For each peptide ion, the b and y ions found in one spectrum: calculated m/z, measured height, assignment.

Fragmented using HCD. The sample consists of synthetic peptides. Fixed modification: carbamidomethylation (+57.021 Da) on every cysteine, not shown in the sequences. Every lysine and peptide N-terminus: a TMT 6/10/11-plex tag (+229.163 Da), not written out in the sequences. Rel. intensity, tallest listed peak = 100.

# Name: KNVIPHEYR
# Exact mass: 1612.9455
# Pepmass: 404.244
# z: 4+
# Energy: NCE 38
mz         RA         Annotation
175.119    21         y_1
294.218    11         b_1^2+
302.646    10         y_4^2+
338.182    28         y_2
351.172    3          y_5^2+
351.239    100        b_2^2+
400.773    95         b_3^2+
457.315    26         b_4^2+
467.225    21         y_3
604.284    16         y_4
701.337    22         y_5
701.471    2          b_2
//

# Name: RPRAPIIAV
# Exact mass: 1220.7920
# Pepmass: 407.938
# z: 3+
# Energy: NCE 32
mz         RA         Annotation
118.086    24         y_1
189.123    20         y_2
193.639    1          b_1^2+
320.216    3          b_3^2+
355.735    3          b_4^2+
386.271    2          b_1
404.261    8          b_5^2+
460.803    100        b_6^2+
517.345    54         b_7^2+
552.864    24         b_8^2+
920.599    2          b_6
//

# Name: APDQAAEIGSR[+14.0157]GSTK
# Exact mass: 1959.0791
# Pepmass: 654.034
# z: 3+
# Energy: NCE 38
mz         RA         Annotation
301.207    82         b_1
376.276    12         y_1
396.250    2          y_5^2+
398.260    1          b_2
439.766    3          y_6^2+
468.277    3          y_7^2+
477.323    6          y_2
513.287    42         b_3
524.819    43         y_8^2+
564.355    8          y_3
589.341    4          y_9^2+
621.377    38         y_4
624.859    9          y_10^2+
641.346    12         b_4
660.378    15         y_11^2+
670.362    6          b_11^2+
712.383    11         b_5
724.407    54         y_12^2+
742.389    2          b_13^2+
781.920    6          y_13^2+
783.420    10         b_6
792.913    1          b_14^2+
830.447    100        y_14^2+
912.462    23         b_7
935.547    2          y_7
1025.547   4          b_8
1048.631   2          y_8
1082.568   2          b_9
1169.600   2          b_10
1248.711   2          y_10
1319.748   1          y_11
//

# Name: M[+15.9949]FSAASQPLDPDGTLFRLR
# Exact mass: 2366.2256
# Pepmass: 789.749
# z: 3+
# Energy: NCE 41
mz         RA         Annotation
175.119    23         y_1
288.203    8          y_2
296.190    2          y_4^2+
352.732    2          y_5^2+
377.206    7          b_1
403.256    2          y_6^2+
431.767    98         y_7^2+
444.304    3          y_3
489.280    3          y_8^2+
524.274    2          b_2
537.806    100        y_9^2+
591.373    5          y_4
611.306    6          b_3
682.343    18         b_4
700.388    3          y_12^2+
704.457    3          y_5
753.380    10         b_5
840.412    6          b_6
862.526    14         y_7
968.471    5          b_7
1074.605   10         y_9
//

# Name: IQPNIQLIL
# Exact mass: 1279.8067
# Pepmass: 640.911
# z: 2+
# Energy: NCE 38
mz         RA         Annotation
132.102    1          y_1
245.186    12         y_2
343.254    14         b_1
471.313    100        b_2
568.366    1          b_3
682.409    87         b_4
795.493    44         b_5
923.551    62         b_6
1036.635   15         b_7
//

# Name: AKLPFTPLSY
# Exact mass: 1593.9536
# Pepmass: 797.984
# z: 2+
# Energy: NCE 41
mz         RA         Annotation
182.081    15         y_1
269.113    19         y_2
301.207    13         b_1
382.197    3          y_3
479.250    10         y_4
508.339    100        b_5^2+
558.863    79         b_6^2+
580.298    2          y_5
607.389    7          b_7^2+
658.465    90         b_2
663.931    7          b_8^2+
707.447    2          b_9^2+
771.549    59         b_3
868.602    6          b_4
1015.670   26         b_5
1116.718   15         b_6
//